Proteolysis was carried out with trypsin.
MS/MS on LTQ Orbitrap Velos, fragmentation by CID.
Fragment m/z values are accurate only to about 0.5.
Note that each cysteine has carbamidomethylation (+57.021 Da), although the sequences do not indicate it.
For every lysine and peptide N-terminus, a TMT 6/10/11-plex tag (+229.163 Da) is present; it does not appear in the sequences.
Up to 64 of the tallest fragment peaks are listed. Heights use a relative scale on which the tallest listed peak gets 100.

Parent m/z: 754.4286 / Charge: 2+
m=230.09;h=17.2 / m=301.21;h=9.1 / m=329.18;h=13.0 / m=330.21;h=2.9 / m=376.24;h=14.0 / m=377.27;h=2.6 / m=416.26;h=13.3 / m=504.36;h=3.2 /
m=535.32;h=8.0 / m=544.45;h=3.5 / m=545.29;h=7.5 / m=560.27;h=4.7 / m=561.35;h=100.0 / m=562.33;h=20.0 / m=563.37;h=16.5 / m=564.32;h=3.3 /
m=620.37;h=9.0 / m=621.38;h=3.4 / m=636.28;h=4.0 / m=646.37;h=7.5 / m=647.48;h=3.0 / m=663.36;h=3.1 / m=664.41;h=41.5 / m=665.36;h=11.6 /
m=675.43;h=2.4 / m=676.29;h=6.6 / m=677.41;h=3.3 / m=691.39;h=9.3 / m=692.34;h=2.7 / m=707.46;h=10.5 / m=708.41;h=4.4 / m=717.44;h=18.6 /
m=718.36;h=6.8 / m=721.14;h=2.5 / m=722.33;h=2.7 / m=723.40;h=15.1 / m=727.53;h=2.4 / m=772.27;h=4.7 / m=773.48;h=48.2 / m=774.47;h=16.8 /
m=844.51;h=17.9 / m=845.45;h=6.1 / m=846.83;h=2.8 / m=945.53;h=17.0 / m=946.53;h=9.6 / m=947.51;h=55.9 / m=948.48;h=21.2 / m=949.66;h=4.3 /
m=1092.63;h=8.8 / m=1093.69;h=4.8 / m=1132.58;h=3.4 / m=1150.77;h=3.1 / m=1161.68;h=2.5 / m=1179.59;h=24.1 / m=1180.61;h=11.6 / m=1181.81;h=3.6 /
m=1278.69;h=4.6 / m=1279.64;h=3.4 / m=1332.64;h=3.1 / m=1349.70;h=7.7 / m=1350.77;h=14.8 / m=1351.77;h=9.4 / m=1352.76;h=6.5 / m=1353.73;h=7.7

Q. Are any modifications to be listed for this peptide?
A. No.

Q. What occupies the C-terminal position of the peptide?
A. That is lysine (K).

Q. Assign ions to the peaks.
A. y3 at 561.35 | b7 at 947.51 | y5 at 773.48 | b4 at 664.41 | y9 at 1179.59 | b7 M+1 at 948.48 | y3 M+1 at 562.33 | b5-H2O at 717.44 | y6 at 844.51 | y7 at 945.53 | y5 M+1 at 774.47 | b3 at 563.37 | y1 at 376.24 | b2 at 416.26 | b1 at 329.18 | b4 M+1 at 665.36 | y9 M+1 at 1180.61 | a5 at 707.46 | y7 M+1 at 946.53 | a1 at 301.21 | y8 at 1092.63 | a3 at 535.32 | b3-H2O at 545.29 | b4-H2O at 646.37 | b5-H2O M+1 at 718.36 | y4 at 676.29 | y6 M+1 at 845.45 | y8 M+1 at 1093.69 | b9 at 1132.58 | y4 M+1 at 677.41 | b3 M+1 at 564.32 | y2 at 504.36 | b4-H2O M+1 at 647.48 | y1 M+1 at 377.27 | y9-H2O at 1161.68

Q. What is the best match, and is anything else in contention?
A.
1. VSFTAPDGQK (99%)

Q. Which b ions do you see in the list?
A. b1, b2, b3, b4, b7 and b9.

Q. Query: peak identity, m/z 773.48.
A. At m/z 773.48: y5, corresponding to the last 5 residues (PDGQK), charge 1+.

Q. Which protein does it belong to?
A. PAP-associated domain-containing protein (PCAL00307_LOCUS19393, A0A7S4A5C0), residues 253 to 262.